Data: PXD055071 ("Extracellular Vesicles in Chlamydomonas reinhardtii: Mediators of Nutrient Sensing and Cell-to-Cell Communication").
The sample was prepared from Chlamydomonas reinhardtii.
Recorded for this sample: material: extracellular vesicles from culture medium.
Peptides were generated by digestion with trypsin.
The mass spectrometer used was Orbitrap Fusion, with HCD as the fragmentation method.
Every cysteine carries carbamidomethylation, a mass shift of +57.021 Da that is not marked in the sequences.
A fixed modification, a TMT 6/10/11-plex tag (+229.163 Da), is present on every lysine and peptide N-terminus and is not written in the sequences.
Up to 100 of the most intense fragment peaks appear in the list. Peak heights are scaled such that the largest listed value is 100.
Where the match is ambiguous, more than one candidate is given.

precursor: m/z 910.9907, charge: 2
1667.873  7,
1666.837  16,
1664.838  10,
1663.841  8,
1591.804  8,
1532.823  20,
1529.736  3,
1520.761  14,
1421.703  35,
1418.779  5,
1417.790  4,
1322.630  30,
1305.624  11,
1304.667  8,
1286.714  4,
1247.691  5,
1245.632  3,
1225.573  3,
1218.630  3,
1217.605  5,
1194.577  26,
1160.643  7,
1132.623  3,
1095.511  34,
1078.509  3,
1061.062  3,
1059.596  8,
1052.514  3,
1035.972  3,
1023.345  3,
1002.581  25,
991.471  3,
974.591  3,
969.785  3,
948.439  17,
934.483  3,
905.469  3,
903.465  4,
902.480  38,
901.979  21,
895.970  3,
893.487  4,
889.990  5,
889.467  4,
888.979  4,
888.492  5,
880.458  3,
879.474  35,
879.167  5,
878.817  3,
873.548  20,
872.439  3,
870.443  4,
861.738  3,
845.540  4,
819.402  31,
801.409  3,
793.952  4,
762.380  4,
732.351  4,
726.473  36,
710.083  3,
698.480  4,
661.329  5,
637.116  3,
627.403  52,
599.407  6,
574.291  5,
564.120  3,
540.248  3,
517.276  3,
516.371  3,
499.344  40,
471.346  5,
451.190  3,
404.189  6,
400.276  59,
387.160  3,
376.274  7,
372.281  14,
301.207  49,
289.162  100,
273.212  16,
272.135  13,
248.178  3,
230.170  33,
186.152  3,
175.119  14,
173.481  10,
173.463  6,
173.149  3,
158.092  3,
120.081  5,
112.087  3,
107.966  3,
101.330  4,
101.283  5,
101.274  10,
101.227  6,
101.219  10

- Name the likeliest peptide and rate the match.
  AVVQVFEGTSGIDNR
Certainty: very strong

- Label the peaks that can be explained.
  R-17 immonium 112.087; F immonium 120.081; y1-17 158.092; y1 175.119; cleaved tag 230.170; y2-17 272.135; a1 273.212; y2 289.162; b1 301.207; a2 372.281; y3-17 387.160; b2 400.276; y3 404.189; a3 471.346; b3 499.344; y4 517.276; y5 574.291; a4 599.407; b4 627.403; y6 661.329; a5 698.480; b5 726.473; y7 762.380; y8 819.402; a6 845.540; b6 873.548; p-18^2+ 901.979; p-17^2+ 902.480; y9 948.439; a7 974.591; b7 1002.581; b8 1059.596; y10 1095.511; b9 1160.643; y11 1194.577; b10 1247.691; b11-18 1286.714; y12-17 1305.624; y12 1322.630; b12 1417.790; y13 1421.703; y14 1520.761; b13 1532.823

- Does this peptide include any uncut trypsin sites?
  None were missed.

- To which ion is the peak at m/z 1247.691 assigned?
  That peak, m/z 1247.691, is b10: the first 10 residues (AVVQVFEGTS), charge 1+.